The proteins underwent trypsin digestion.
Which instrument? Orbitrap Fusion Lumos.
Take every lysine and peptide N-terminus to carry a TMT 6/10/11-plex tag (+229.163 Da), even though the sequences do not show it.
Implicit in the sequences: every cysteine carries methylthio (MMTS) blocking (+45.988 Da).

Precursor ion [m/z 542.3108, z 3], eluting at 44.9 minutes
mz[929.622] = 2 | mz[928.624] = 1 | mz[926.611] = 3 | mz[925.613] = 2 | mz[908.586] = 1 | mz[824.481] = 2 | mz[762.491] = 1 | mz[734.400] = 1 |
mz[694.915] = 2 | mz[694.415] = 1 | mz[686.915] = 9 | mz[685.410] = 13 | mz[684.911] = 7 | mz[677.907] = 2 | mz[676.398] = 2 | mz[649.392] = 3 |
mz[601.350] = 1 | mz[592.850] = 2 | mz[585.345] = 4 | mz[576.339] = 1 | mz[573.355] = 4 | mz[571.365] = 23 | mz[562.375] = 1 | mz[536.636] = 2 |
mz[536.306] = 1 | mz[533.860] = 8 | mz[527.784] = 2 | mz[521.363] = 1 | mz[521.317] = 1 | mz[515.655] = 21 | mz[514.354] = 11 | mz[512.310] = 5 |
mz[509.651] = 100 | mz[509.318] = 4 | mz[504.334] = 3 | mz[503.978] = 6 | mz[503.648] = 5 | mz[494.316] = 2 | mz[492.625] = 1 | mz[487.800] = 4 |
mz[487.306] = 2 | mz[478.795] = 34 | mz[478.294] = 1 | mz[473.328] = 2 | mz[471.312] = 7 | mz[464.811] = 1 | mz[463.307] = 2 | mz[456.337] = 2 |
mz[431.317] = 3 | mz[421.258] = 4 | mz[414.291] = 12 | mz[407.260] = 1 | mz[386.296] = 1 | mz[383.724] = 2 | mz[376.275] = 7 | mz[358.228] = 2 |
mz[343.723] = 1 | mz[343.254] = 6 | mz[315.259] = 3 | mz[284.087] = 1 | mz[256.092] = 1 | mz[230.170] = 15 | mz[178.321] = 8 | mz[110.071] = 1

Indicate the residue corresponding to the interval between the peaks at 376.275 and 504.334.
Here the gap is 128.059, a match for glutamine (Q) with its residue mass of 128.059.

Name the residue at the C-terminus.
That is lysine (K).

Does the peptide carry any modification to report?
Yes, the peptide carries phosphorylation on S7.

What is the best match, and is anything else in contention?
* ILDNRIS[Phospho]QK (confident, 99%)

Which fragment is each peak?
intact tag (230.170); a1 (315.259); b1 (343.254); y4-H3PO4^2+ (343.723); y1 (376.275); b5^2+ (421.258); b2 (456.337); y6-H3PO4^2+ (478.795); y2-NH3 (487.306); y2 (504.334); precursor-H3PO4^3+ (509.651); b7-H3PO4^2+ (512.310); y6^2+ (527.784); precursor-H2O^3+ (536.306); precursor-NH3^3+ (536.636); b3 (571.365); y3-H3PO4 (573.355); b8-H3PO4^2+ (576.339); y8-H3PO4^2+ (592.850); b4 (685.410); b5-NH3 (824.481)

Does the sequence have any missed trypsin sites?
The chain stayed uncut after R5, which makes 1.

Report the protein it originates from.
Mannose-6-phosphate isomerase (Mpi, Q924M7), residues 61 to 69.